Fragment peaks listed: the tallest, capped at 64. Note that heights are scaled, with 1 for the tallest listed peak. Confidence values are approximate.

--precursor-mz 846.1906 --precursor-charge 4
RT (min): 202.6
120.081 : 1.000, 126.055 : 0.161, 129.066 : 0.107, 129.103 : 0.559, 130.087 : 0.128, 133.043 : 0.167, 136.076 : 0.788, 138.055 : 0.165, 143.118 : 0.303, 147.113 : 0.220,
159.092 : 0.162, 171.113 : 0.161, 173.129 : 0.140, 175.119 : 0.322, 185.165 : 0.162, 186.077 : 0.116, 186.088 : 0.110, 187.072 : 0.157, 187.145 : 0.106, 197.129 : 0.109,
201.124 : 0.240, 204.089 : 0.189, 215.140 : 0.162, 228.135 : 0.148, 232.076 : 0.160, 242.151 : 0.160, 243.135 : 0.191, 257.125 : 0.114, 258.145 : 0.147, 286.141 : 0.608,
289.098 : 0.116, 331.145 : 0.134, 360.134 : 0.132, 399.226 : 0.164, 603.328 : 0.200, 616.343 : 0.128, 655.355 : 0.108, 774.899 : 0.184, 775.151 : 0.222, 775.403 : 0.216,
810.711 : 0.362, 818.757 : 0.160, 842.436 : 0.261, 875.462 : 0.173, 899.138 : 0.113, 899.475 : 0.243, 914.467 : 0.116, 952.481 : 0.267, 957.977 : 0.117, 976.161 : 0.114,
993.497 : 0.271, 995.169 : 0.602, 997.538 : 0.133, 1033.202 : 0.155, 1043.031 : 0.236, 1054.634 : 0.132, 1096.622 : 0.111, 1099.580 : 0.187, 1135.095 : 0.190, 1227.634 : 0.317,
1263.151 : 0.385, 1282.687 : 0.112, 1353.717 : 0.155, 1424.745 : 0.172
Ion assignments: y1 +R 175.119, y5 655.355, y9 997.538, y10 +V 1096.622, y12 +AD 1282.687, y13 +A 1353.717, y14 +A 1424.745, y17(2+) +EHH 914.467, y18(2+) +S 957.977, y19(2+) +A 993.497, y20(2+) +V 1043.031, y21(2+) +L 1099.580, y22(2+) +A 1135.095, y24(2+) +GQ 1227.634, y24(3+) 818.757, y25(2+) +A 1263.151, y25(3+) 842.436, y26(3+) +V 875.462, y27(3+) +A 899.138, y28(3+) +C(cam) 952.481, y29(3+) +A 976.161, y30(3+) +G 995.169, y31(4+) +I 774.899, b2 +AD 187.072, b3 +V 286.141, b4 +I 399.226, a3 258.145, GA internal 129.066, IG-CO internal 143.118, IG internal 171.113, GQ internal 186.088, TL-CO internal 187.145, TL-H2O internal 197.129, TL internal 215.140, VAG internal 228.135, AC(cam) internal 232.076, IGA internal 242.151, LE internal 243.135, AGQ internal 257.125, GAC(cam) internal 289.098, C(cam)AV internal 331.145, GAC(cam)A internal 360.134, Imm-C(cam) 133.043, y31(4+) M+1 775.151, y31(4+) M+2 775.403, y27(3+) M+1 899.475
Best candidate: ADVIGAC(cam)AVAGQALVASEHHAAADVSAALHTLER [high]
Modifications: carbamidomethylation on C7; Calculated mass: 3380.6895 Da; Bond coverage: 22 of 33; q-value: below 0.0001; Measured neutral mass: 3380.733 Da; Residues the ladder does not order: A1-D2, G11-Q12, E18-H20, A23-D24, S26-L29, H30-E33

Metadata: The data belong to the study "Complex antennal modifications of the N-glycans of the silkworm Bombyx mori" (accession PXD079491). The material is from Bombyx mori. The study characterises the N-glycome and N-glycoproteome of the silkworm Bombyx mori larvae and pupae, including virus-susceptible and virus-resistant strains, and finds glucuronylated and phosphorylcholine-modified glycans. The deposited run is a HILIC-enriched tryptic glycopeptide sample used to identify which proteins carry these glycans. Sample details: extract: HILIC glycopeptide enrichment, trypsin in-solution digest. Proteolytic enzyme: trypsin. Fragment spectra were generated by HCD and measured on Q Exactive HF.